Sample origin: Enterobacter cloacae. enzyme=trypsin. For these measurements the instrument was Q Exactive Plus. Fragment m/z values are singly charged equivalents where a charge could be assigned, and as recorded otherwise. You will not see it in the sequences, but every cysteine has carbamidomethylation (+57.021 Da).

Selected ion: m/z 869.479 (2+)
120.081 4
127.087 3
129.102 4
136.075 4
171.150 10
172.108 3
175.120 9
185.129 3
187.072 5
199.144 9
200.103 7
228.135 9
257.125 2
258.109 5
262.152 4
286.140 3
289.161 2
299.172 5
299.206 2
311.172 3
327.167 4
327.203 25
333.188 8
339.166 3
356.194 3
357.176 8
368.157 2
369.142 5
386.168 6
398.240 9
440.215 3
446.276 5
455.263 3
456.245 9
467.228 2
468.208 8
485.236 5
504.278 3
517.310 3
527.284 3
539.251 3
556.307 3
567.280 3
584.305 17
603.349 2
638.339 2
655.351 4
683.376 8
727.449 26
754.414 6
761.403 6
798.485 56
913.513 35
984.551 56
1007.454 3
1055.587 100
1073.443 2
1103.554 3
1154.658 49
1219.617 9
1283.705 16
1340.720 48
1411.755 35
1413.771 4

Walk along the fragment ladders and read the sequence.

The precursor's neutral mass is 1736.943 Da, given m/z 869.479 and charge 2+.

Reading the y ions from the C-terminus, with water plus a proton (19.018) as the start:
y1 175.120: +156.102 = R
y2 262.152: +87.032 = S
y3 333.188: +71.036 = A
y4 446.276: +113.088 = L/I
y5 517.310: +71.034 = A
y7 727.449: +210.139 = a mass that would fit L/I + P
y8 798.485: +71.036 = A
y9 913.513: +115.028 = D
y10 984.551: +71.038 = A
y11 1055.587: +71.036 = A
y12 1154.658: +99.071 = V
y13 1283.705: +129.047 = E
y14 1340.720: +57.015 = G
y15 1411.755: +71.035 = A
Last y ion to whole peptide (MH+): 326.20 = residues not identified by this step

b ions: N-terminus first, starting mass one proton (1.007):
b2 199.144: +198.137 = possibly V + V
b3 327.203: +128.059 = Q
b4 398.240: +71.037 = A
b5 455.263: +57.023 = G
b6 584.305: +129.042 = E
b7 683.376: +99.071 = V
b8 754.414: +71.038 = A

That gives [198.137 Da]QAGEVAADA[210.139 Da]ALASR; these steps do not settle the rest. L stands for leucine or isoleucine, which have the same mass.

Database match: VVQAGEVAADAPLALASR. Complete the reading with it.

- VV: calculated 198.137, observed 198.137
- PL: calculated 210.137, observed 210.139
The whole peptide comes to 1736.942 Da, against 1736.943 measured.

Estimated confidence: confident, 99%
Labelled peaks: 171.150 a2 | 172.108 QA-28 internal | 175.120 y1 | 185.129 LA internal | 187.072 GE internal | 199.144 b2 | 200.103 QA internal | 228.135 VQ internal | 257.125 QAG internal | 258.109 AGE internal | 262.152 y2 | 286.140 GEV internal | 299.172 VQA internal | 299.206 a3 | 327.203 b3 | 333.188 y3 | 356.194 VQAG internal | 357.176 AGEV internal | 386.168 QAGE internal | 398.240 b4 | 446.276 y4 | 455.263 b5 | 517.310 y5 | 556.307 a6 | 567.280 b6-17 | 584.305 b6 | 683.376 b7 | 727.449 y7 | 754.414 b8 | 761.403 y16-18^2 | 798.485 y8 | 913.513 y9 | 984.551 y10 | 1055.587 y11 | 1154.658 y12 | 1283.705 y13 | 1340.720 y14 | 1411.755 y15